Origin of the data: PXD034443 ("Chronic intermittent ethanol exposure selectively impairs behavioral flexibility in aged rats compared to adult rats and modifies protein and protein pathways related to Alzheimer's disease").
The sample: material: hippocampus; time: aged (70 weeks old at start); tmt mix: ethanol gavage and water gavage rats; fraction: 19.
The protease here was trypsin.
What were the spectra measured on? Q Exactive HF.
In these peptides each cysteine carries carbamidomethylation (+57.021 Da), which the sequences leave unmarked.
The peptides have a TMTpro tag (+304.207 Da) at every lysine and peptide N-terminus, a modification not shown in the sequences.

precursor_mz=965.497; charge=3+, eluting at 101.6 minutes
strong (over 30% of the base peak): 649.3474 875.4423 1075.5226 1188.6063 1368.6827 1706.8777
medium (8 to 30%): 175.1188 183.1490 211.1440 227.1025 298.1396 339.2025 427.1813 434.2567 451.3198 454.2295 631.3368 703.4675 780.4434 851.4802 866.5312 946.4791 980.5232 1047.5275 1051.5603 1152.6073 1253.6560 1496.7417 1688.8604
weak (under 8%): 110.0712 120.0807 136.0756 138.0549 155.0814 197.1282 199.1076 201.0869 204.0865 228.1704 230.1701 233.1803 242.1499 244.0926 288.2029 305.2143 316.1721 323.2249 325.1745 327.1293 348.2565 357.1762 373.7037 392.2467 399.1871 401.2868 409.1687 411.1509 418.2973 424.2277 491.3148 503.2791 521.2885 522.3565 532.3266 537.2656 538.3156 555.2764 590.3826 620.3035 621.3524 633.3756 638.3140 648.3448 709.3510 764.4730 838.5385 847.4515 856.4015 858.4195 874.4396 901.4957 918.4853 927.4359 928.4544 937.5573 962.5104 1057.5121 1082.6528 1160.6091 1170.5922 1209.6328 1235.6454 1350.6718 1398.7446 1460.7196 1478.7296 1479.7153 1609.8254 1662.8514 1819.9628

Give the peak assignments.
175.1188 is y1 +R, 288.2029 is y2 +L, 401.2868 is y3 +L, 532.3266 is y4 +M, 633.3756 is y5 +T, 780.4434 is y6 +F, 851.4802 is y7 +A, 980.5232 is y8 +E, 1051.5603 is y9 +A, 1152.6073 is y10 +T, 1253.6560 is y11 +T, 1368.6827 is y12 +D, 1496.7417 is y13 +Q, 1609.8254 is y14 +L, 1706.8777 is y15 +P, 1819.9628 is y16 +I, 434.2567 is b1 +E, 521.2885 is b2 +S, 649.3474 is b3 +Q, 875.4423 is b5 +PE, 946.4791 is b6 +A, 1075.5226 is b7 +E, 1188.6063 is b8 +I, 1398.7446 is b10 +PL, 962.5104 is y8-H2O, 1235.6454 is y11-H2O, 1350.6718 is y12-H2O, 1478.7296 is y13-H2O, 1479.7153 is y13-NH3, 1688.8604 is y15-H2O, 503.2791 is b2-H2O, 631.3368 is b3-H2O, 858.4195 is b5-NH3, 1057.5121 is b7-H2O, 1170.5922 is b8-H2O, 621.3524 is a3, 847.4515 is a5, 918.4853 is a6, 1047.5275 is a7, 1160.6091 is a8, 183.1490 is int(IP-CO), 199.1076 is int(PE-CO), 201.0869 is int(EA), 211.1440 is int(IP), 227.1025 is int(PE), 242.1499 is int(LQ), 244.0926 is int(QD), 298.1396 is int(PEA), 339.2025 is int(PLQ), 357.1762 is int(LQD), 427.1813 is int(PEAE), 454.2295 is int(PLQD), 555.2764 is int(PLQDT), 120.0807 is imm(F), 305.2143 is tag ion

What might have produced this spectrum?
ESQPEAEIPLQDTTAEAFTMLLR - 99%

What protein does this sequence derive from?
BTB/POZ domain-containing protein 9 (Btbd9, Q5PQR3), residues 71 to 93 (other genes whose proteins hold it: 1).

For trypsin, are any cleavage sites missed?
No, none.

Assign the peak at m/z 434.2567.
The identity of the m/z 434.2567 peak is b1: the first residue (E), charge 1+.

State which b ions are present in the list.
b1, b2, b3, b5, b6, b7, b8 and b10.